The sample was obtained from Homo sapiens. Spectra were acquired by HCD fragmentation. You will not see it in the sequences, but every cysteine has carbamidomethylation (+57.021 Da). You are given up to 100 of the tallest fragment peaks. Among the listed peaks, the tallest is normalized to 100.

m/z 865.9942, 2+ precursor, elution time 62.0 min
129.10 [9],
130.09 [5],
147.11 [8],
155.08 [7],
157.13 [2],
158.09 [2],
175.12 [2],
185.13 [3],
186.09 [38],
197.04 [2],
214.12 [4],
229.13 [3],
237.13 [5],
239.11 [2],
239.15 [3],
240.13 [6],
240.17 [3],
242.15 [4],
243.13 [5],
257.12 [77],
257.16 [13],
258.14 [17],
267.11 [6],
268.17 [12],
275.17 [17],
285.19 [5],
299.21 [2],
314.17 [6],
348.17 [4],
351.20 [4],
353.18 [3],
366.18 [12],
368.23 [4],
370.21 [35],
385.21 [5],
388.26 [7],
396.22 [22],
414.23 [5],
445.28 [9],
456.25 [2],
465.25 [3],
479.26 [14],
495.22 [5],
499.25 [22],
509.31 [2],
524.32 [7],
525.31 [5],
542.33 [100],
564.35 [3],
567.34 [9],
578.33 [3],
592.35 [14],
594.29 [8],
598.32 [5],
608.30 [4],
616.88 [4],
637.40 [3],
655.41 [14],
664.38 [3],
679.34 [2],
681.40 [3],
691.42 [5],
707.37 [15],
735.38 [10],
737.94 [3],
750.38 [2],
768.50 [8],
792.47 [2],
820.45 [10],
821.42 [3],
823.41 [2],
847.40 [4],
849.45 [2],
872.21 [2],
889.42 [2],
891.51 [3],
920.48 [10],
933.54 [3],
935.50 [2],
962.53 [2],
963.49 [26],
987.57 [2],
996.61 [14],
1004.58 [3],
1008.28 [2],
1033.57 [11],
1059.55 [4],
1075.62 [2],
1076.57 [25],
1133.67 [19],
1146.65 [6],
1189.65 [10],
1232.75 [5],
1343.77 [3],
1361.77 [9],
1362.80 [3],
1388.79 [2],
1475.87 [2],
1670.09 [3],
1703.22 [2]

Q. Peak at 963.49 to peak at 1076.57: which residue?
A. The peaks are 113.08 apart, matching leucine or isoleucine (L/I) with residue mass 113.08.

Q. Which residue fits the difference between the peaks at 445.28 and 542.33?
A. The peaks are 97.05 apart, matching proline (P) with residue mass 97.05.

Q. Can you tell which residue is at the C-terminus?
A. That is lysine (K).

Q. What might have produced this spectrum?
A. (+43.01)-AAAIEVHEVLLPGLQK (0.99)

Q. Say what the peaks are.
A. y1-H2O at 129.10 | y1-NH3 at 130.09 | y1 at 147.11 | internal PG at 155.08 | internal AI-CO at 157.13 | a2 at 158.09 | internal AI at 185.13 | b2 at 186.09 | a3 at 229.13 | internal VH at 237.13 | b3-H2O at 239.11 | internal LQ at 242.15 | internal IE at 243.13 | b3 at 257.12 | y2-H2O at 257.16 | y2-NH3 at 258.14 | internal HE at 267.11 | internal LPG at 268.17 | y2 at 275.17 | internal AIE at 314.17 | internal EVH-H2O at 348.17 | internal EVH at 366.18 | b4 at 370.21 | internal AAIE at 385.21 | y3 at 388.26 | internal PGLQ at 396.22 | y4 at 445.28 | internal VHEV at 465.25 | internal IEVH at 479.26 | internal EVHE at 495.22 | b5 at 499.25 | y5-NH3 at 525.31 | y5 at 542.33 | y10 2+ at 567.34 | b6 at 598.32 | y11 2+ at 616.88 | y6 at 655.41 | y12 2+ at 681.40 | b7 at 735.38 | y13 2+ at 737.94 | y7 at 768.50 | a9 at 935.50 | b9 at 963.49 | y9 at 996.61 | b10 at 1076.57 | y10 at 1133.67 | b11 at 1189.65 | y12-H2O at 1343.77 | y12 at 1361.77

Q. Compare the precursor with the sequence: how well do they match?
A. Using the theoretical m/z of 865.9936, one obtains an error of +0.7 ppm.

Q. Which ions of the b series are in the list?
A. b2, b3, b4, b5, b6, b7, b9, b10 and b11.